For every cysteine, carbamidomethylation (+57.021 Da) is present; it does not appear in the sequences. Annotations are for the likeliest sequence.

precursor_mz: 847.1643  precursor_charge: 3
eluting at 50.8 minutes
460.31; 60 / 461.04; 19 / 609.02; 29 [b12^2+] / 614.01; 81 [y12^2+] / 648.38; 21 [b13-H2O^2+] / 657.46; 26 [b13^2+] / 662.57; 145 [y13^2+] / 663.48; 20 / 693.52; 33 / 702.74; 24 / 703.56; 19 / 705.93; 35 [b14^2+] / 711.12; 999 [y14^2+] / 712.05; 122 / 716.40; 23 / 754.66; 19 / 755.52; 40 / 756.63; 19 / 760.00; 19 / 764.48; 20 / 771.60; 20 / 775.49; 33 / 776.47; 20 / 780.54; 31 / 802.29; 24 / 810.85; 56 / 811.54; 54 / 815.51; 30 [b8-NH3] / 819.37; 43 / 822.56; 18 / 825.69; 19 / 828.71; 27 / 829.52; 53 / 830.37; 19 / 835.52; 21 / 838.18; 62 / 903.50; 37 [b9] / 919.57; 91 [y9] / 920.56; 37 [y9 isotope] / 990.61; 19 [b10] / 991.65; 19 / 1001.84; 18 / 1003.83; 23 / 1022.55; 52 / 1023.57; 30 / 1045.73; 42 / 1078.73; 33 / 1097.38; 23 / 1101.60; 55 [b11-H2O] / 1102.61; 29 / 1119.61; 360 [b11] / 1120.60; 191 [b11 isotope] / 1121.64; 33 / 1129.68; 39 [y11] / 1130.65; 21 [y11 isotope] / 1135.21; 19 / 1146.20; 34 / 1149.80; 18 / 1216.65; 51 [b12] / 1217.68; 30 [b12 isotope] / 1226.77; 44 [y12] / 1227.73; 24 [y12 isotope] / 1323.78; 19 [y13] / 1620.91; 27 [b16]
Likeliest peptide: ILIHGLQGASEPPPPLPPLAGVLPR
Estimated confidence: 0.90
Modifications: none; Elemental formula: C119H195N31O30; Intensity explained: 65%; Bonds covered: 7 of 24; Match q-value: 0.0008; Neutral mass: 2538.471 Da

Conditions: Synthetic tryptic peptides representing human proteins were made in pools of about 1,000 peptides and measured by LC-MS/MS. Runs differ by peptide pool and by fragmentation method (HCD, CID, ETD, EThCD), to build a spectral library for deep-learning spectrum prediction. Recorded for this sample: run type: standard; material: synthetic tryptic peptide pool. Spectra were recorded on Orbitrap Fusion ETD using CID fragmentation. Fragment m/z values are accurate only to about 0.5. Sample: chemically synthesised peptides.